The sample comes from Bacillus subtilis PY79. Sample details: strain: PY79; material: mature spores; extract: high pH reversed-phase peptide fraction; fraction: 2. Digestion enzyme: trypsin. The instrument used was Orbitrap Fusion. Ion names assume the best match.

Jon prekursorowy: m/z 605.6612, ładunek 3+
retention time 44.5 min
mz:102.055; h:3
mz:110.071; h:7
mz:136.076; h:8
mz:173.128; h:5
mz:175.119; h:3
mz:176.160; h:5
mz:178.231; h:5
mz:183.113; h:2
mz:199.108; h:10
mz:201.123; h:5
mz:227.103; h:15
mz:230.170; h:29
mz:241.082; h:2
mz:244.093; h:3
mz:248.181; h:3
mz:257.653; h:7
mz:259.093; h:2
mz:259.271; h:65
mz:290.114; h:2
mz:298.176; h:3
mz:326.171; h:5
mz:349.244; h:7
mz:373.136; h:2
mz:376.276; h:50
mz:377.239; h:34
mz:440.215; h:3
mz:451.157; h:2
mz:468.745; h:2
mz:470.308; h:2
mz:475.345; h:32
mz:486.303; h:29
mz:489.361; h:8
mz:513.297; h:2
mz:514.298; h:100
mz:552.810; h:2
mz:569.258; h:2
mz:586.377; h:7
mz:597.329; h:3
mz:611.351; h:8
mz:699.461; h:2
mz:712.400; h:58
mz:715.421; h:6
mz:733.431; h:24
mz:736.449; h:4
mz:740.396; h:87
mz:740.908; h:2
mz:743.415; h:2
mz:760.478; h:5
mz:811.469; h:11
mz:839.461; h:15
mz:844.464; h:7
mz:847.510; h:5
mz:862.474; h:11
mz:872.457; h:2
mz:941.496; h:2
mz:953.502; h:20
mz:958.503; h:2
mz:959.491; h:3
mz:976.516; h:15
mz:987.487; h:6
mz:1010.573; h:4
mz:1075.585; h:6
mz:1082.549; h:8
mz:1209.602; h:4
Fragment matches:
* 376.276 = y1
* 475.345 = y2
* 733.431 = y4
* 862.474 = y5
* 976.516 = y6
* 1075.585 = y7
* 377.239 = b1
* 514.298 = b2
* 257.653 = b2^2
* 611.351 = b3
* 740.396 = b4
* 839.461 = b5
* 953.502 = b6
* 1082.549 = b7
* 586.377 = y3-H2O
* 715.421 = y4-H2O
* 844.464 = y5-H2O
* 958.503 = y6-H2O
* 959.491 = y6-NH3
* 468.745 = b6-NH3^2
* 349.244 = a1
* 486.303 = a2
* 712.400 = a4
* 811.469 = a5
* 199.108 = internal PE-CO
* 227.103 = internal PE
* 241.082 = internal EE-H2O
* 244.093 = internal NE
* 259.093 = internal EE
* 326.171 = internal PEV
* 373.136 = internal NEE
* 440.215 = internal PEVN
* 569.258 = internal PEVNE
* 102.055 = imm. E
* 110.071 = imm. H
* 230.170 = tag ion
Proposed sequence: [TMT6plex]-FHPEVNEEEVK[TMT6plex], high, 99%
Mods: a TMT 6/10/11-plex tag on the N-terminus and a TMT 6/10/11-plex tag on K11 | Formula: C76[13C]8H129N17[15N]2O25 | Mass error: +0.1 ppm | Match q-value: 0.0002 | Order not fixed by the main ion series: none